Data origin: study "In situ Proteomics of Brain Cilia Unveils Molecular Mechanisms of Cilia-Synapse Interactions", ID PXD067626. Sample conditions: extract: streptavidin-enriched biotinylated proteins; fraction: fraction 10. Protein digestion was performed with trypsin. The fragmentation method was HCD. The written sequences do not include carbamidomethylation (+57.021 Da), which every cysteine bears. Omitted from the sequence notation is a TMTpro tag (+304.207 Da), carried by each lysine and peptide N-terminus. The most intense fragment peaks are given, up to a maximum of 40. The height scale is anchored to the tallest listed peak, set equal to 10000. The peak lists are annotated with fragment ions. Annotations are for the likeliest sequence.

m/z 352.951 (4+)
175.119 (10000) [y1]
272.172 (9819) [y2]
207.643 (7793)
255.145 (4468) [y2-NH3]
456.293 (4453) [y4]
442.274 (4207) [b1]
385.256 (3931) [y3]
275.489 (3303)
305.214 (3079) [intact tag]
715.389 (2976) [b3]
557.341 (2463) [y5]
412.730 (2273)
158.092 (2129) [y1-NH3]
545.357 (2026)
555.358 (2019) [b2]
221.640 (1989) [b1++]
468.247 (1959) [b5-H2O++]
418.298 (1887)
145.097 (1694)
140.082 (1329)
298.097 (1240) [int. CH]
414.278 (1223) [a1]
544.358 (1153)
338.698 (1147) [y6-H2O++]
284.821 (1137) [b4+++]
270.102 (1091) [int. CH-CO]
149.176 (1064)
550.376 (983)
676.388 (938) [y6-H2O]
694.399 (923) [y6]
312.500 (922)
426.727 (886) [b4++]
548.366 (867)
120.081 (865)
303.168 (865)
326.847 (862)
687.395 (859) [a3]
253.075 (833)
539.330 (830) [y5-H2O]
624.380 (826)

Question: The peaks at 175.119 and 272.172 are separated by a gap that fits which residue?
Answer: The difference is 97.053, which corresponds to proline (P), residue mass 97.053.

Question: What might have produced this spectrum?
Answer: HLCHTALPR (confidence 99%)

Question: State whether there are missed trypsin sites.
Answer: Count: 0.

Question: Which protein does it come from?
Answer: Actin-binding protein WASF1 (Wasf1, Q8R5H6), residues 12 to 20.